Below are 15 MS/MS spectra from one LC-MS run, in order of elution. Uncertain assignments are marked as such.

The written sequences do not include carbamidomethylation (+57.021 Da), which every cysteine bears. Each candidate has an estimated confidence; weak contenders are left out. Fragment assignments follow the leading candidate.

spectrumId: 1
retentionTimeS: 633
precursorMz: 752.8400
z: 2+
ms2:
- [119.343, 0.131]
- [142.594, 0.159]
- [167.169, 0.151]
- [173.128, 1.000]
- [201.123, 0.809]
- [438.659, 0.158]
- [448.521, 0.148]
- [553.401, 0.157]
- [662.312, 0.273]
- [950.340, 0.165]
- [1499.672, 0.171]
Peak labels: 662.312 = y6, 201.123 = b2 +TV, 173.128 = a2
Likeliest peptide: TVANNNNNGSNQEK with an M+1 precursor (very low, 35%); TVANNNNN(+0.98)GSNQEK (very low, 15%); other (low, 50%)
The 1 Da shift has two readings: isotope or deamidation.

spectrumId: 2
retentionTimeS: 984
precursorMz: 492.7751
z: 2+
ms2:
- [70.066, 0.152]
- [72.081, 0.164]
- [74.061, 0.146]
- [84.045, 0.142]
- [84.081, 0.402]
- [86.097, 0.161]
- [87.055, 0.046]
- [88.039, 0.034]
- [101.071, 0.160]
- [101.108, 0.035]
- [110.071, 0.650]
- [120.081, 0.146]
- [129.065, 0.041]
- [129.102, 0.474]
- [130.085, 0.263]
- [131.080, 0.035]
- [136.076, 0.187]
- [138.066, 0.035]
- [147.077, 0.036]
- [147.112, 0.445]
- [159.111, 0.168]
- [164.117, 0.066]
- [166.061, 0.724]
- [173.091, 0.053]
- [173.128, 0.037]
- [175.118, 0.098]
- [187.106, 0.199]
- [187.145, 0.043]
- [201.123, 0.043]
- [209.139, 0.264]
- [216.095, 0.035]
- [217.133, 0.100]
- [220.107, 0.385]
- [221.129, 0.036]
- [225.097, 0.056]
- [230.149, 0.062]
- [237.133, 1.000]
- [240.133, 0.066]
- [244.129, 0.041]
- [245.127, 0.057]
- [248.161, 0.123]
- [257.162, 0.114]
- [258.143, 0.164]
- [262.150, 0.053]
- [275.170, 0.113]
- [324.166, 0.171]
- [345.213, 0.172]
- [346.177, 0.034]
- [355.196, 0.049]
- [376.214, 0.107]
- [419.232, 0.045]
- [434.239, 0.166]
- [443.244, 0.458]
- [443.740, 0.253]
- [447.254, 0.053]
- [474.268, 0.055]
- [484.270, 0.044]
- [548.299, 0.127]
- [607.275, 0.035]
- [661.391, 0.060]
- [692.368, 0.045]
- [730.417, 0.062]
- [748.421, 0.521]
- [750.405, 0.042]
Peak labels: 147.112 = y1 +K, 275.170 = y2 +Q, 376.214 = y3 +T, 447.254 = y4 +A, 548.299 = y5 +T, 661.391 = y6 +L, 748.421 = y7 +S, 443.244 = y8^2 +H, 237.133 = b2 +VH, 324.166 = b3 +S, 129.102 = y1-H2O, 130.085 = y1-NH3, 257.162 = y2-H2O, 258.143 = y2-NH3, 730.417 = y7-H2O, 434.239 = y8-H2O^2, 419.232 = b4-H2O, 692.368 = b7-H2O, 209.139 = a2, 484.270 = precursor-NH3^2, 173.091 = int TA, 173.128 = int SL-CO, 201.123 = int SL, 225.097 = int HS, 72.081 = V immonium, 74.061 = T immonium, 84.045 = Q-NH3 immonium, 84.081 = K-NH3 immonium, 86.097 = L/I immonium, 101.071 = Q immonium, 101.108 = K immonium, 110.071 = H immonium
Likeliest peptide: VHSLTATQK (very high, 99%)
Error: -4.4 ppm; Explained intensity: 65%; Cleavages seen: 8 of 8

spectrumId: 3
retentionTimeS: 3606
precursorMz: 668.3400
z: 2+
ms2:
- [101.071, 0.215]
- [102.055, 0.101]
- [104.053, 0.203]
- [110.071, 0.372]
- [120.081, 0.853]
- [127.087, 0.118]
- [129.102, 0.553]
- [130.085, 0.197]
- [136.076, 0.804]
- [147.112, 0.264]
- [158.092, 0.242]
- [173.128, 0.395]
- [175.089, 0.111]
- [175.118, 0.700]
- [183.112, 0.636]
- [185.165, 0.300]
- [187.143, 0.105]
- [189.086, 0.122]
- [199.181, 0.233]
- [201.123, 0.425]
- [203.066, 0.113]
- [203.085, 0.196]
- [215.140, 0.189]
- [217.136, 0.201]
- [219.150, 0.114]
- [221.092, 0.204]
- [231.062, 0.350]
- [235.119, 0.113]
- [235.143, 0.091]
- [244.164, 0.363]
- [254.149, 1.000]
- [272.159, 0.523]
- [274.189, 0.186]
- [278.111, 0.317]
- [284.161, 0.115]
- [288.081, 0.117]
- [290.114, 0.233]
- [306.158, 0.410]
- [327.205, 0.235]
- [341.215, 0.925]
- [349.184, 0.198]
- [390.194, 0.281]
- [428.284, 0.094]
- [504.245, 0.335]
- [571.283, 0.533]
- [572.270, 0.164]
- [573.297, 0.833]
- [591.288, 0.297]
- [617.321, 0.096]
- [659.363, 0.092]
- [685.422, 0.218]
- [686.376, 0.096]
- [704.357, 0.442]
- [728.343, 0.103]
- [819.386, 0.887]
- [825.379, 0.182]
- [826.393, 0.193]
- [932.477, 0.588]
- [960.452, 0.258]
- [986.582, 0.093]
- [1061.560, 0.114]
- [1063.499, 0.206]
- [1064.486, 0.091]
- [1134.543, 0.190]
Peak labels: 147.112 = y1 +K, 390.194 = y3 +NE, 504.245 = y4 +N, 617.321 = y5 +L, 704.357 = y6 +S, 819.386 = y7 +D, 932.477 = y8 +I, 1063.499 = y9 +M, 1134.543 = y10 +A, 201.123 = b2 +LS, 272.159 = b3 +A, 129.102 = y1-H2O, 130.085 = y1-NH3, 183.112 = b2-H2O, 254.149 = b3-H2O, 173.128 = a2, 244.164 = a3, 290.114 = int SAM, 102.055 = E immonium, 104.053 = M immonium
Likeliest peptide: LSAMIDSLNNEK with an M+1 precursor (very high, 99%)
Explained intensity: 41%; Cleavages seen: 9 of 11

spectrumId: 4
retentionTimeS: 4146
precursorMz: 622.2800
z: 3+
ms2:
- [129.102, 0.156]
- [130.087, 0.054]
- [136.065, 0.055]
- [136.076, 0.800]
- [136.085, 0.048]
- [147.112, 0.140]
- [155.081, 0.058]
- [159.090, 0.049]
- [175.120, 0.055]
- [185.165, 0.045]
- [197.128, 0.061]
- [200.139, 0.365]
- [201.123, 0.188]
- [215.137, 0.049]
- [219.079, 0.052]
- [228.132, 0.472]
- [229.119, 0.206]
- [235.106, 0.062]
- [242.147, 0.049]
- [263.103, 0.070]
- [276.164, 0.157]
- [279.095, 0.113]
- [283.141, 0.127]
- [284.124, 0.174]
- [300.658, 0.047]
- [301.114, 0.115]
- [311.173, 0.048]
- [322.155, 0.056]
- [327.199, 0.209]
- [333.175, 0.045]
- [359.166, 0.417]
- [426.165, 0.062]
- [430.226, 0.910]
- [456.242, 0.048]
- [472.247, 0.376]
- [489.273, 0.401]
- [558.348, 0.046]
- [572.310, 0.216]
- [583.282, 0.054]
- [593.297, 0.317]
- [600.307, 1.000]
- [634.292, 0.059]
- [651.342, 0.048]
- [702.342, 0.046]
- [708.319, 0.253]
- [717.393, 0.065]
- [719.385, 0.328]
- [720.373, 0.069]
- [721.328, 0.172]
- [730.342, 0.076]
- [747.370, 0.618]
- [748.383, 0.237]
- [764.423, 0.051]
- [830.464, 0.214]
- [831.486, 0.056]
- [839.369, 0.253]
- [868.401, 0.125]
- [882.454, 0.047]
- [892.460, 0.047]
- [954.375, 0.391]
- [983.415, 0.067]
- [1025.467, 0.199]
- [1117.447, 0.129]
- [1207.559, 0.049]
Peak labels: 147.112 = y1 +K, 333.175 = y3 +GE, 430.226 = y4 +P, 593.297 = y5 +Y, 708.319 = y6 +D, 839.369 = y7 +M, 954.375 = y8 +D, 1117.447 = y9 +Y, 359.166 = b3 +RSD, 472.247 = b4 +L, 600.307 = b5 +Q, 300.658 = b5^2, 747.370 = b6 +F, 1025.467 = b8 +YD, 129.102 = y1-H2O, 130.087 = y1-NH3, 583.282 = b5-NH3, 730.342 = b6-NH3, 572.310 = a5, 719.385 = a6, 155.081 = int PG, 201.123 = int DL-CO, 229.119 = int DL, 242.147 = int LQ, 279.095 = int YD, 284.124 = int PGE, 426.165 = int FYD, 136.076 = Y immonium
Likeliest peptide: RSDLQFYDMDYPGEK with an M+1 precursor (very high, 99%)
Explained intensity: 66%; Cleavages seen: 11 of 14

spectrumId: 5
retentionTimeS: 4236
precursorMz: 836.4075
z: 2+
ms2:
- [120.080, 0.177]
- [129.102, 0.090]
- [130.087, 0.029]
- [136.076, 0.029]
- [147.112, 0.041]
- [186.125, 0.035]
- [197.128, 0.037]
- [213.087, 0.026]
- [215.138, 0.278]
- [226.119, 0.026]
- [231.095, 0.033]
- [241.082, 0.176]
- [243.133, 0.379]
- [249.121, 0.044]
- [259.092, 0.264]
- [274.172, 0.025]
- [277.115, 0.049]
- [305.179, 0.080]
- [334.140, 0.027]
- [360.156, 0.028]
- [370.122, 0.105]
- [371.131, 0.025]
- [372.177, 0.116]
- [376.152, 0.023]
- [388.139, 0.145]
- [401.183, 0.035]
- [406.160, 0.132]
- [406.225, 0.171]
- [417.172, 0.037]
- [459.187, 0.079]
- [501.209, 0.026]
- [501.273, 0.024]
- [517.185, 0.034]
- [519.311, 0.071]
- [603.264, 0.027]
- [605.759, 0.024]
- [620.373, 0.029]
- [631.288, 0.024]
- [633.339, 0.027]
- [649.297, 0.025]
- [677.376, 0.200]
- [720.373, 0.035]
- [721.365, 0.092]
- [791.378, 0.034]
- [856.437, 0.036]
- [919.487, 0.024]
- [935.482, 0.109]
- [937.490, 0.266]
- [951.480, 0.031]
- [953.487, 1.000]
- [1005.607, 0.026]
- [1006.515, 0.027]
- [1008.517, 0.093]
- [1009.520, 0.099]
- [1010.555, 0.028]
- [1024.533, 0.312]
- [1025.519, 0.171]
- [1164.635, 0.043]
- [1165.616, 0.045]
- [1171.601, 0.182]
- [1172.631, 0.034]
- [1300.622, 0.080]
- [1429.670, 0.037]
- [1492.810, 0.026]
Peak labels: 147.112 = y1 +K, 305.179 = y3 +SA, 406.225 = y4 +T, 519.311 = y5 +I, 620.373 = y6 +T, 677.376 = y7 +G, 953.487 = y9 +P(+15.99)Y, 1024.533 = y10 +A, 1171.601 = y11 +F, 1300.622 = y12 +E, 1429.670 = y13 +E, 243.133 = b2 +LE, 372.177 = b3 +E, 129.102 = y1-H2O, 130.087 = y1-NH3, 935.482 = y9-H2O, 1006.515 = y10-H2O, 215.138 = a2, 231.095 = int EE-CO, 241.082 = int EE-H2O, 249.121 = int EF-CO, 259.092 = int EE, 277.115 = int EF, 334.140 = int P(+15.99)YG, 406.160 = int EEF, 120.080 = F immonium, 136.076 = Y immonium
Likeliest peptide: LEEEFAP(+15.99)YGTITSAK (low, 50%); other (low, 50%)

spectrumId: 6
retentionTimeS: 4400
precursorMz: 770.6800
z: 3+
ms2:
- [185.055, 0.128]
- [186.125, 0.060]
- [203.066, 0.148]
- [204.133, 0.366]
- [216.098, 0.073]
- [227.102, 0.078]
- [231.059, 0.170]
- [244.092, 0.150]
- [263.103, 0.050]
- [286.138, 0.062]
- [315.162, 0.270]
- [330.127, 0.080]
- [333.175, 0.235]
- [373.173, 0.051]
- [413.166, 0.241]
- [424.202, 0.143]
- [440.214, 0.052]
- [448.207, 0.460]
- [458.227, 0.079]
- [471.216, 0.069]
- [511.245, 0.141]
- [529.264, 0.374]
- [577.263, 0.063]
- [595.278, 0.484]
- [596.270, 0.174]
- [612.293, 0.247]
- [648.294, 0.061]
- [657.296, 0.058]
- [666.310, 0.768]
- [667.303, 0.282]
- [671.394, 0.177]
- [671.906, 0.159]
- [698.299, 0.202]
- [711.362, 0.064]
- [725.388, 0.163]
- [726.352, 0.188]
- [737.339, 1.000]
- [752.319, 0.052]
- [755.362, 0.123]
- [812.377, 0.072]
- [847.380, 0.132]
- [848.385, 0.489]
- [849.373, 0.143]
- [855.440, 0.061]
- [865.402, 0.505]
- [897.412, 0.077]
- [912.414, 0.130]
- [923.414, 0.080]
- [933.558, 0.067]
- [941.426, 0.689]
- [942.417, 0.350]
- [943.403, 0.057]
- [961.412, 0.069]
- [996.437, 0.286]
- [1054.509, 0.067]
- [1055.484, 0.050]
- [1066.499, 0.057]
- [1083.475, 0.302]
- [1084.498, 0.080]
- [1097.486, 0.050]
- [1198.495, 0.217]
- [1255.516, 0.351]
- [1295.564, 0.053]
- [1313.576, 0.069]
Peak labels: 204.133 = y2 +GK, 333.175 = y3 +E, 448.207 = y4 +D, 595.278 = y5 +F, 666.310 = y6 +A, 737.339 = y7 +A, 865.402 = y8 +Q, 996.437 = y9 +M, 1083.475 = y10 +S, 1198.495 = y11 +D, 1255.516 = y12 +G, 1097.486 = y21^2, 231.059 = b2 +DD, 330.127 = b3 +V, 458.227 = b4 +K, 529.264 = b5 +A, 755.362 = b7 +PE, 812.377 = b8 +G, 941.426 = b9 +E, 471.216 = b9^2, 1054.509 = b10 +L, 1313.576 = b13 +GDS, 657.296 = b13^2, 186.125 = y2-H2O, 315.162 = y3-H2O, 577.263 = y5-H2O, 648.294 = y6-H2O, 847.380 = y8-H2O, 848.385 = y8-NH3, 424.202 = y8-H2O^2, 440.214 = b4-H2O, 511.245 = b5-H2O, 923.414 = b9-H2O, 1295.564 = b13-H2O, 849.373 = b17-NH3^2, 203.066 = a2, 227.102 = int PE, 263.103 = int FD, 286.138 = int LGD, 373.173 = int LGDS, 413.166 = int PEGE
Likeliest peptide: DDVKAPEGELGDSMQAAFDEGK with an M+1 precursor (very high, 99%)
Explained intensity: 75%; Cleavages seen: 19 of 21

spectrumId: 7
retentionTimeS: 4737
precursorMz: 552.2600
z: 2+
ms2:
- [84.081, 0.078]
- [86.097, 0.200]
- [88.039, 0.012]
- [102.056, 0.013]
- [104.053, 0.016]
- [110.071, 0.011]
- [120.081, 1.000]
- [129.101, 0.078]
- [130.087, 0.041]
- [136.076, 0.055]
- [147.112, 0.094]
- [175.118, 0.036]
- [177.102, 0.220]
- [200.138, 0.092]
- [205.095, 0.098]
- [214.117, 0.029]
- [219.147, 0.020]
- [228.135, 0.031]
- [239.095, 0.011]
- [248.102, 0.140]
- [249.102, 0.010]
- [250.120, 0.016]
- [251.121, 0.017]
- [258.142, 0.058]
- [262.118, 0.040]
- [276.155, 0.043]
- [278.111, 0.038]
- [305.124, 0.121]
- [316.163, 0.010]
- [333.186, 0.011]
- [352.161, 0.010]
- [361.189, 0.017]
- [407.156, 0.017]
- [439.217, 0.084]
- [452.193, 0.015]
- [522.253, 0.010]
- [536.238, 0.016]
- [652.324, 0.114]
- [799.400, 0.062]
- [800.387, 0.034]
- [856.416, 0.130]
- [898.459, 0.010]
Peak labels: 147.112 = y1 +K, 276.155 = y2 +E, 439.217 = y3 +Y, 652.324 = y5 +VN, 799.400 = y6 +F, 856.416 = y7 +G, 248.102 = b2 +(+43.01)-GF, 305.124 = b3 +G, 452.193 = b4 +F, 129.101 = y1-H2O, 130.087 = y1-NH3, 258.142 = y2-H2O, 536.238 = y4-NH3, 177.102 = int FG-CO, 205.095 = int FG, 214.117 = int VN, 250.120 = int NY-CO, 278.111 = int NY, 361.189 = int FVN, 407.156 = int NYE, 84.081 = K-NH3 immonium, 102.056 = E immonium, 120.081 = F immonium, 136.076 = Y immonium
Likeliest peptide: (+43.01)-GFGFVNYEK (high, 85%); other (very low, 15%)
Error: -2.6 ppm; Explained intensity: 82%; Cleavages seen: 6 of 8

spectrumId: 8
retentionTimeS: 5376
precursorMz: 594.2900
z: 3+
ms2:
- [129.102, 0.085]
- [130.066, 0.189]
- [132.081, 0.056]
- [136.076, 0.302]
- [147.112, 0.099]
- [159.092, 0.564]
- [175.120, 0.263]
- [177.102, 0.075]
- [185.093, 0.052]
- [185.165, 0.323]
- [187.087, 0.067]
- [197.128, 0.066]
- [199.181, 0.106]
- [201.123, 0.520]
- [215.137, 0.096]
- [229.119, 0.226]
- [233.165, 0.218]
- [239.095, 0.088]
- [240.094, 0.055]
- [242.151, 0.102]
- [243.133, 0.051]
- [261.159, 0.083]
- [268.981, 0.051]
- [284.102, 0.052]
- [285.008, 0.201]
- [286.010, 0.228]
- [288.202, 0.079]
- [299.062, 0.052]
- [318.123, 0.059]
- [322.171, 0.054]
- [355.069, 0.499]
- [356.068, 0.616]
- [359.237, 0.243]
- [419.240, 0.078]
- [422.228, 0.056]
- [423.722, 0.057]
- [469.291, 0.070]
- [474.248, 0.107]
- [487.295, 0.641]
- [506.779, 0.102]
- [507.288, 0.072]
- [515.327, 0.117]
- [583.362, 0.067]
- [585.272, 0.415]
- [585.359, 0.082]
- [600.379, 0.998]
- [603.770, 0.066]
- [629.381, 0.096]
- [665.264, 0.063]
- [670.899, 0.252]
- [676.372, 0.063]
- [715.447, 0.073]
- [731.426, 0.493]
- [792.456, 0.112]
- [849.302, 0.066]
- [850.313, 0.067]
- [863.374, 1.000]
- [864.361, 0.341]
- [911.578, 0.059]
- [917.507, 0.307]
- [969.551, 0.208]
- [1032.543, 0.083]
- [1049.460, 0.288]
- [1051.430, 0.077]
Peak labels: 175.120 = y1 +R, 288.202 = y2 +L, 359.237 = y3 +A, 487.295 = y4 +Q, 600.379 = y5 +L, 731.426 = y6 +M, 917.507 = y7 +W, 1032.543 = y8 +D, 585.272 = b5, 863.374 = b7 +YD, 1049.460 = b8 +W, 469.291 = y4-H2O, 583.362 = y5-NH3, 242.151 = int LQ, 136.076 = Y immonium, 159.092 = W immonium
Likeliest peptide: DRNAQYDWMLQALR with an M+1 precursor (very high, 99%)
Explained intensity: 48%; Cleavages seen: 9 of 13

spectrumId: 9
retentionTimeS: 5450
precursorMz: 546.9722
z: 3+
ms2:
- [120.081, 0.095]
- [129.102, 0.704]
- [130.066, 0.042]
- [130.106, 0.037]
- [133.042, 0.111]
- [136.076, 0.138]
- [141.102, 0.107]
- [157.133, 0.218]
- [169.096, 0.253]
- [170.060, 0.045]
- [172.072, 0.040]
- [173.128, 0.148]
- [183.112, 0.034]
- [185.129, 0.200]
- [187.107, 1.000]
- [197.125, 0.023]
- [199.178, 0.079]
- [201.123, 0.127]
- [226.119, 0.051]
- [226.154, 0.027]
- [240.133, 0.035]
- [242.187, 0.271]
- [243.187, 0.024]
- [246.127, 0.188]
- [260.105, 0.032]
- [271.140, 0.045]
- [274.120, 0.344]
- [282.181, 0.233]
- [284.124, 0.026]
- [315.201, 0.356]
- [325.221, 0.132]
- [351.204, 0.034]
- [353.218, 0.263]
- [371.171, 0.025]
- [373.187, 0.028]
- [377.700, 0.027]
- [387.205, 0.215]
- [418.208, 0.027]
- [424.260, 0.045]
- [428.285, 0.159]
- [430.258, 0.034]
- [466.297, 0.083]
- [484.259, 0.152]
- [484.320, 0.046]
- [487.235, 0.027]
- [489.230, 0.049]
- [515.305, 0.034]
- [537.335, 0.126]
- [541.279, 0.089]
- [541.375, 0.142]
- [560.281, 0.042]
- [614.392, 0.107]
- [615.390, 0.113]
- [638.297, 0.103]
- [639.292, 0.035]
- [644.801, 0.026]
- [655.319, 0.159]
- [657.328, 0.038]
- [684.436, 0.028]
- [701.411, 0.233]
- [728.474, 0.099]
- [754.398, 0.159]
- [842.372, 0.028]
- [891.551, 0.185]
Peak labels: 187.107 = y2 +PA, 315.201 = y3 +K, 428.285 = y4 +L, 541.375 = y5 +I, 701.411 = y6 +C, 351.204 = y6^2, 185.129 = b2 +IA, 282.181 = b3 +P, 353.218 = b4 +A, 466.297 = b5 +L, 537.335 = b6 +A, 169.096 = y2-H2O, 157.133 = a2, 325.221 = a4, 240.133 = int APA, 260.105 = int AMG, 271.140 = int GNV, 373.187 = int VCI, 387.205 = int CIL, 484.259 = int PALAM, 487.235 = int NVCI, 541.279 = int PALAMG, 133.042 = C(cam) immonium
Likeliest peptide: IAPALAMGNVCILKPA (very high, 99%)
Error: -3.0 ppm; Explained intensity: 51%; Cleavages seen: 10 of 15

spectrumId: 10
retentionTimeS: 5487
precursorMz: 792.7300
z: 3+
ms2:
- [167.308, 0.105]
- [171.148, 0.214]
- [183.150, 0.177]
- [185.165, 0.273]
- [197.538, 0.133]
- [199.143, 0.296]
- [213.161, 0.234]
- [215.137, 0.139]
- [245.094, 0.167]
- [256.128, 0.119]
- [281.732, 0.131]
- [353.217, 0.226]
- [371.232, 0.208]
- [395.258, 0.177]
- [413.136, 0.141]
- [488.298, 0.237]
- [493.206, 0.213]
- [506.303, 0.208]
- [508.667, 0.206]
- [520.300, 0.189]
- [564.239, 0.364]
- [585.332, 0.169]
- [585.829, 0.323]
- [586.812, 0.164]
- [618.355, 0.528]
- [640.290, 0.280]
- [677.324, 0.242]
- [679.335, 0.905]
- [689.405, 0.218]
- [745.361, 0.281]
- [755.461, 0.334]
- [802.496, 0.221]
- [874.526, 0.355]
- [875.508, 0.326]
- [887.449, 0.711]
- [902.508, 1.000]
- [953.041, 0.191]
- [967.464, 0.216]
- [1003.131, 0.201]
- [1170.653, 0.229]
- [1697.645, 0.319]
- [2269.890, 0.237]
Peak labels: 493.206 = y4, 564.239 = y5 +A, 677.324 = y6 +L, 887.449 = y8 +PI, 488.298 = b4, 755.461 = b7 +PLG, 902.508 = b8 +F, 520.300 = b9^2 +H, 679.335 = b12^2 +CTG, 874.526 = a8
Likeliest peptide: RALFPLGFHCTGMPILACADK with an M+1 precursor (high, 90%)
Explained intensity: 39%; Cleavages seen: 9 of 20

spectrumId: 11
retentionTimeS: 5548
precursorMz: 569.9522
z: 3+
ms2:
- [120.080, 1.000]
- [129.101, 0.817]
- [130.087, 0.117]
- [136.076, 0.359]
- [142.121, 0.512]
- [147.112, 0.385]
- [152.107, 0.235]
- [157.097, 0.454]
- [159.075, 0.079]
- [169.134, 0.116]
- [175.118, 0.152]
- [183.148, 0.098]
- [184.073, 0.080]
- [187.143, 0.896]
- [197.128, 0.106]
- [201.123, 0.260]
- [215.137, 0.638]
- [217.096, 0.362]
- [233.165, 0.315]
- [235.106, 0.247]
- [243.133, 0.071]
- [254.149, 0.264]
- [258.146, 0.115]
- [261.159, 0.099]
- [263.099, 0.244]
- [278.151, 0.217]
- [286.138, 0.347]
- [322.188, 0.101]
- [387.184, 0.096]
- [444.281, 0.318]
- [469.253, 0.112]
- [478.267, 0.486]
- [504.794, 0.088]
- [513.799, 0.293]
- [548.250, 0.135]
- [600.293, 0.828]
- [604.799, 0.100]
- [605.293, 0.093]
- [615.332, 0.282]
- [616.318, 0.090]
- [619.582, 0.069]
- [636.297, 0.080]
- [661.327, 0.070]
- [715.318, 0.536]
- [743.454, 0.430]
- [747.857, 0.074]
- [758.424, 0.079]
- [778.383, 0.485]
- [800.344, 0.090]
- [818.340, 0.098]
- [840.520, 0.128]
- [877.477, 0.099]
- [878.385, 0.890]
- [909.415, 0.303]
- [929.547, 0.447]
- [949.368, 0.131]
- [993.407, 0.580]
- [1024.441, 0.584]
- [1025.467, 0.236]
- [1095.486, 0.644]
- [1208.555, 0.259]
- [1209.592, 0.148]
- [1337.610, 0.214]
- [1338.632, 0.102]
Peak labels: 147.112 = y1 +K, 278.151 = y2 +M, 478.267 = y4 +SL, 615.332 = y5 +H, 778.383 = y6 +Y, 909.415 = y7 +M, 1024.441 = y8 +D, 1095.486 = y9 +A, 548.250 = y9^2, 1208.555 = y10 +L, 604.799 = y10^2, 1337.610 = y11 +E, 215.137 = b2 +LT, 129.101 = y1-H2O, 130.087 = y1-NH3, 197.128 = b2-H2O, 254.149 = b3-H2O, 187.143 = a2, 286.138 = int GVE, 387.184 = int TGVE, 136.076 = Y immonium
Likeliest peptide: LTGVELADMYHSLMK (very high, 99%)
Error: -1.4 ppm; Explained intensity: 42%; Cleavages seen: 11 of 14

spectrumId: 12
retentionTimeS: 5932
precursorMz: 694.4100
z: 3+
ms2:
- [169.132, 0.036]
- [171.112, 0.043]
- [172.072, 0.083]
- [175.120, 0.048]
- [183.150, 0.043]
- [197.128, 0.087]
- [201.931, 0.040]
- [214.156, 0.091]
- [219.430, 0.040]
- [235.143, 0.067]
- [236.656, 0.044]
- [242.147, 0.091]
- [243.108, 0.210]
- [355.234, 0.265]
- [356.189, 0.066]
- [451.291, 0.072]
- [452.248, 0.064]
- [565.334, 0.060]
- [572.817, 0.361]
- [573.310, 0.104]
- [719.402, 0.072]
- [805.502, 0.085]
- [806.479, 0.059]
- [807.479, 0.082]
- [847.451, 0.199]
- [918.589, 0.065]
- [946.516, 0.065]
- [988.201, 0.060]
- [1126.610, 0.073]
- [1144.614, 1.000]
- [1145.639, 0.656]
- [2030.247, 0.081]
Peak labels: 719.402 = y6, 847.451 = y7 +Q, 946.516 = y8 +V, 1144.614 = y10 +PT, 572.817 = y10^2, 242.147 = b2 +QL, 355.234 = b3 +L, 1126.610 = y10-H2O, 451.291 = b4-NH3, 805.502 = b8-H2O, 806.479 = b8-NH3, 918.589 = b9-H2O, 214.156 = a2, 171.112 = int LG, 172.072 = int GN, 243.108 = int GNA, 356.189 = int LGNA, 807.479 = b8-NH3 13C
Likeliest peptide: QLLLLGNALPTVQSLSERK with an M+1 precursor (high, 85%); other (very low, 15%)
Explained intensity: 68%; Cleavages seen: 6 of 18

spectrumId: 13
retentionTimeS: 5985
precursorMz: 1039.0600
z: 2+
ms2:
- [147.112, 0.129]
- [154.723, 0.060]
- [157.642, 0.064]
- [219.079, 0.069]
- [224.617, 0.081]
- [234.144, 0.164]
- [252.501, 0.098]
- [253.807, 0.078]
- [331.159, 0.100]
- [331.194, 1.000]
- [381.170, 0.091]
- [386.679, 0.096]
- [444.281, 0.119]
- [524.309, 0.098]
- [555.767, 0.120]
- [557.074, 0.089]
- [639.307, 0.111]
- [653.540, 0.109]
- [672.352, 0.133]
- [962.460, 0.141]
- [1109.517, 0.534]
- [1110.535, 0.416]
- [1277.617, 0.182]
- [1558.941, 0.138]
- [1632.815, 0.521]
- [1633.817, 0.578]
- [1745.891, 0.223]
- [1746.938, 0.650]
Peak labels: 147.112 = y1 +K, 234.144 = y2 +S, 331.194 = y3 +P, 444.281 = y4 +I, 962.460 = b9, 1109.517 = b10 +F, 1277.617 = b12 +PA, 639.307 = b12^2, 1632.815 = b15 +ILE, 1745.891 = b16 +I, 1633.817 = b15 13C
Likeliest peptide: ARVDSFTNAFPAILEIPSK with an M+1 precursor (high, 90%)
Explained intensity: 60%; Cleavages seen: 7 of 18

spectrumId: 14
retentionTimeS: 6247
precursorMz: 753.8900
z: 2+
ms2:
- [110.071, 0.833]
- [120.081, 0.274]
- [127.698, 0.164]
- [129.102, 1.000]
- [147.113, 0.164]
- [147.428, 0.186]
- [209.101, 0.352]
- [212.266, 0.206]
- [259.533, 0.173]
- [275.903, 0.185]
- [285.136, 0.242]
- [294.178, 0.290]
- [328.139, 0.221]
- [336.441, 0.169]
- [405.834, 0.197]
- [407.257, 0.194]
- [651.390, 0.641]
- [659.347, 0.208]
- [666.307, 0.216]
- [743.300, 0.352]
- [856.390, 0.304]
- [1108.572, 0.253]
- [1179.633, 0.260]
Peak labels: 147.113 = y1 +K, 294.178 = y2 +F, 407.257 = y3 +L, 651.390 = y5 +PF, 1179.633 = y10, 328.139 = b2 +(+43.01)-FH, 743.300 = b6, 856.390 = b7 +L, 129.102 = y1-H2O, 209.101 = int HA, 110.071 = H immonium, 120.081 = F immonium
Likeliest peptide: (+43.01)-FHATNELPFLFK (very low, 35%); other (moderate, 65%)

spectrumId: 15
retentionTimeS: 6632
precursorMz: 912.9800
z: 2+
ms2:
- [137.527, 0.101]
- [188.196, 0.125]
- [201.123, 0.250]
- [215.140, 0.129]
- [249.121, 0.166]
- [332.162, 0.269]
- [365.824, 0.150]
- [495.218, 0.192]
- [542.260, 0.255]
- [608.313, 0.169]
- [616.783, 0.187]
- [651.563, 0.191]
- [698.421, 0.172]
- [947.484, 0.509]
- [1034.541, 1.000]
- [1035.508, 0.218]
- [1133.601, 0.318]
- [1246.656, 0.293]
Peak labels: 495.218 = y4, 608.313 = y5 +L, 947.484 = y8 +PEL, 1133.601 = y10 +VS, 1246.656 = y11 +L, 201.123 = a2
Likeliest peptide: DIFTTLVSPELLSTCK with an M+1 precursor (high, 90%)
Explained intensity: 37%; Cleavages seen: 5 of 15

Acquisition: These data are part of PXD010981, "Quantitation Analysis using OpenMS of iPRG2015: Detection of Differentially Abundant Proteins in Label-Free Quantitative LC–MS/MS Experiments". The biological source of the sample is Saccharomyces cerevisiae. Benchmark study testing how statistical analysis affects the detection of differentially abundant proteins in label-free LC-MS/MS. Four samples with a constant yeast tryptic digest background were spiked with six proteins at different known amounts, and each sample was analysed in three acquisitions. This project holds the OpenMS analysis exported to mzTab. The sample: strain: S288c (ATCC 204508); material: tryptic digest of whole cells with spiked-in protein digests; spike-in mixture: sample 1. The peptides come from proteins digested with trypsin. Fragmentation by HCD; spectra measured on Q Exactive.